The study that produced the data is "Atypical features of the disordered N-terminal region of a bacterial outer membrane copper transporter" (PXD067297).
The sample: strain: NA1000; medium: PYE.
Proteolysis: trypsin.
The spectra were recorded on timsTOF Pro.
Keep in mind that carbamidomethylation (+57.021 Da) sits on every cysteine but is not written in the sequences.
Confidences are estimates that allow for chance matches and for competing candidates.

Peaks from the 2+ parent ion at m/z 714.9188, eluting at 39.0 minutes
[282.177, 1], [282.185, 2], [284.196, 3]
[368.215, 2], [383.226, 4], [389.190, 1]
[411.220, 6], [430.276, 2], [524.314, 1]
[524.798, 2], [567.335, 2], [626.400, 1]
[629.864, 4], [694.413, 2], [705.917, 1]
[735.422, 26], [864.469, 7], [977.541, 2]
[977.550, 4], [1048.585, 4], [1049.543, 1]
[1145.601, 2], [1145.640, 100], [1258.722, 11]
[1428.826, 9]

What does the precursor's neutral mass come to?
The neutral mass is 1427.823 Da, from (m/z − 1.00728) × 2.

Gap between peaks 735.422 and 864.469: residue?
The gap amounts to 129.047; the matching residue is glutamate (E) at residue mass 129.043.

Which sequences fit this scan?
1) GIIPALEPAHALAR: near certain

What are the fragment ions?
1145.640: y11, 735.422: y7, 1258.722: y12, 1428.826: parent, 864.469: y8, 411.220: internal PALE, 629.864: y12++, 1048.585: y10, 977.550: y9, 284.196: b3, 524.798: y10++, 430.276: y4, 368.215: y7++, 694.413: b7, 567.335: y5, 705.917: parent-H2O++

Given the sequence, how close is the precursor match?
Since the calculated m/z is 714.9197, the error works out to -1.3 ppm.